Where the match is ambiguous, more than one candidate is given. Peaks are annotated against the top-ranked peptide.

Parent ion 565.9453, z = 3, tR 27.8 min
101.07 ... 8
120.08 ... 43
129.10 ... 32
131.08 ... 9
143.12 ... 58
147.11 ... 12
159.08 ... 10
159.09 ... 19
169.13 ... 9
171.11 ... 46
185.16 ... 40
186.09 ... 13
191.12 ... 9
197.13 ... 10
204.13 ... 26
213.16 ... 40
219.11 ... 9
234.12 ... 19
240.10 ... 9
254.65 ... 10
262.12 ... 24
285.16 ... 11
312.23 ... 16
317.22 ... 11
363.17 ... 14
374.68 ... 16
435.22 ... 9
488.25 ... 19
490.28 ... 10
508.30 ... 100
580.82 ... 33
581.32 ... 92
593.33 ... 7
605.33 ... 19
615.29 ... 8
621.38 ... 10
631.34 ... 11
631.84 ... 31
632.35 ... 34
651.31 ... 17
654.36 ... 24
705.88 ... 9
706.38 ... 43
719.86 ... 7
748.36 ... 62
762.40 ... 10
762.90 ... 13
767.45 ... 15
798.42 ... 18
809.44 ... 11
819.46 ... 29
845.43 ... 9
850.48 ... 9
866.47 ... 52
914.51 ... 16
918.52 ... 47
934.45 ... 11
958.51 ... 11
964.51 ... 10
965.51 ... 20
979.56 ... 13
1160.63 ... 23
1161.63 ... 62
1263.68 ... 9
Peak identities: 508.30: y4, 254.65: y4 2+, 621.38: y5, 809.44: y7, 866.47: y8, 979.56: y9, 490.28: y9 2+, 159.08: b2, 581.32: y11-H2O 2+, 131.08: a2, 101.07: immonium Q
Best candidate: ASDDQAEIGGMIPHVR
Posterior probability: 90%
Matched intensity: 22%
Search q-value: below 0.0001
Protein: Amidohydrolase 3 (Celly_0273, F0RH70)
Position in protein: 103-118
Species: Cellulophaga lytica
Residues whose order the peaks leave open: A1-S2, D3-E7, G10-M11, P13-R16
Probably mixed in: VANFTPVDQKFEIGK (3+), giving 147.11: y1, 171.11: b2, 204.13: y2, 285.16: b3, 317.22: y3, 593.33: y5, 964.51: y8, 1160.63: y10

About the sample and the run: Organisms in this study: Cellulophaga lytica and Pseudosulfitobacter pseudonitzschiae. Sample details: material: cells from agar colonies; medium: RMAR agar (1.2% agar). Protease for the digest: trypsin. Fragmentation was carried out by HCD, with Orbitrap Exploris 480 as the instrument.